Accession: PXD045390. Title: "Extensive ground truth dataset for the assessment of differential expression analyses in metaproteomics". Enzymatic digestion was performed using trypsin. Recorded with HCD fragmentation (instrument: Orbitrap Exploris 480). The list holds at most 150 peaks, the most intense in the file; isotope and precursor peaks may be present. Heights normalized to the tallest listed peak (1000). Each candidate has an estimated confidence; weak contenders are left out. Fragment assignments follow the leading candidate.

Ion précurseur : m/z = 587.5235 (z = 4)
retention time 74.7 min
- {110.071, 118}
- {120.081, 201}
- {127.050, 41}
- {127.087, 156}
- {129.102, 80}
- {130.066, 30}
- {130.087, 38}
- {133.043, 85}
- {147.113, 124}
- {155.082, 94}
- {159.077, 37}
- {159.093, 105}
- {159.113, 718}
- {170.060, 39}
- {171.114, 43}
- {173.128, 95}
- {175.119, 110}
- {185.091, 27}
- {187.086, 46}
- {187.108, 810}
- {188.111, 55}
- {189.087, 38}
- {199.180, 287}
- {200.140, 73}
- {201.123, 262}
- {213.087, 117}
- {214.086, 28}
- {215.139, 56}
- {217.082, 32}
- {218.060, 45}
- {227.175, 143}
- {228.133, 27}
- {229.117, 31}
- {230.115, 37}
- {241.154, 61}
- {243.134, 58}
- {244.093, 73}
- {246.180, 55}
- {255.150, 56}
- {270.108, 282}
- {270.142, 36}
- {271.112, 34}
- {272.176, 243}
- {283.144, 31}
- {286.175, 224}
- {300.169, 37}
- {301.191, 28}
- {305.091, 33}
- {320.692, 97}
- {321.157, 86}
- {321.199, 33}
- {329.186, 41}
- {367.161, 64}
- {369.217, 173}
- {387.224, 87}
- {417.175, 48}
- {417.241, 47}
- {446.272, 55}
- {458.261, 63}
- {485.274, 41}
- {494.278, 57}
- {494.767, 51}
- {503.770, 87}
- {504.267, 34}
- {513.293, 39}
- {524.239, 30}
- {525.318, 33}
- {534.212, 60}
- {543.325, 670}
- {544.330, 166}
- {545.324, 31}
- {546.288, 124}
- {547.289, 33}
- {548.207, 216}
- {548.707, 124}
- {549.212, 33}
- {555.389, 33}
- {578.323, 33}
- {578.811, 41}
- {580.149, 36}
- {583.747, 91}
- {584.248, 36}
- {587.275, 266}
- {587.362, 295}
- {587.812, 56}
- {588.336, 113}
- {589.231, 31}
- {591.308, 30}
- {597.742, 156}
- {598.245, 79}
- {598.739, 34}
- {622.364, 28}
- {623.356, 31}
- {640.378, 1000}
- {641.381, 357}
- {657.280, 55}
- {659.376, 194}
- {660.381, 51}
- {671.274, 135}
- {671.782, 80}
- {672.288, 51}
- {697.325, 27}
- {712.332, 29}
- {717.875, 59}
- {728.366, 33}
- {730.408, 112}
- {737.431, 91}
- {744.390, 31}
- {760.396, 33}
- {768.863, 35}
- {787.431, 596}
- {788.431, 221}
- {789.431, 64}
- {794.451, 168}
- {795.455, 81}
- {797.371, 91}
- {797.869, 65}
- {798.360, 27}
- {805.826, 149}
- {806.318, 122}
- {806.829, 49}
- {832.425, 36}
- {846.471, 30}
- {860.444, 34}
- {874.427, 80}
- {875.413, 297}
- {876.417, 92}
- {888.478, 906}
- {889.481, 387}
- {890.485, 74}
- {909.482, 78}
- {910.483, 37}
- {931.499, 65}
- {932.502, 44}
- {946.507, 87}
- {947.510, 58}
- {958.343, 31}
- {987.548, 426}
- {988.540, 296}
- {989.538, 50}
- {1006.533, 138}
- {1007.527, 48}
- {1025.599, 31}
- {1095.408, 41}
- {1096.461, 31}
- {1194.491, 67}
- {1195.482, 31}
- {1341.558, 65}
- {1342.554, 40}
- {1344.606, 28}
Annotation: 175.12 -> y1 +R, 446.27 -> y4 +TGL, 543.33 -> y5 +P, 640.38 -> y6 +P, 320.69 -> y6^2+, 737.43 -> y7 +P, 369.22 -> y7^2+, 794.45 -> y8 +G, 909.48 -> y9 +D, 1006.53 -> y10 +P, 503.77 -> y10^2+, 218.06 -> b2 +C[+57.0215]G, 305.09 -> b3 +S, 580.15 -> b5 +C[+57.0215]D, 958.34 -> b9, 1095.41 -> b10 +H, 548.21 -> b10^2+, 597.74 -> b11^2+ +V, 1341.56 -> b12 +F, 671.27 -> b12^2+, 805.83 -> b15^2+ +PDG, 525.32 -> y5-H2O, 622.36 -> y6-H2O, 623.36 -> y6-NH3, 494.77 -> y10-H2O^2+, 133.04 -> a1, 270.11 -> internal-PDG, 367.16 -> internal-PDGP, 417.18 -> internal-FPDG, 110.07 -> imm H, 120.08 -> imm F, 271.11 -> internal-PDG 13C, 504.27 -> y10^2+ 13C, 544.33 -> y5 13C, 548.71 -> b10^2+ 13C, 549.21 -> b10^2+ 13C2, 598.25 -> b11^2+ 13C, 641.38 -> y6 13C, 671.78 -> b12^2+ 13C, 672.29 -> b12^2+ 13C2, 795.46 -> y8 13C, 910.48 -> y9 13C, 1342.55 -> b12 13C
Peptide candidates: {"C[+57.0215]GSC[+57.0215]DAHLGHVFPDGPPPTGLR": "99%"}
Bond coverage: 14 of 21
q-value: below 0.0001
Residues the ladder does not order: C1-G2, C4-D5, A6-G9, T19-L21
Apparently also in the isolation window: SVVTGALEIER, 2+, precursor 587.33. Ions: 187.11 -> b2, 286.18 -> b3, 387.22 -> b4, 546.29 -> y4, 659.38 -> y5, 730.41 -> y6, 787.43 -> y7, 888.48 -> y8, 987.55 -> y9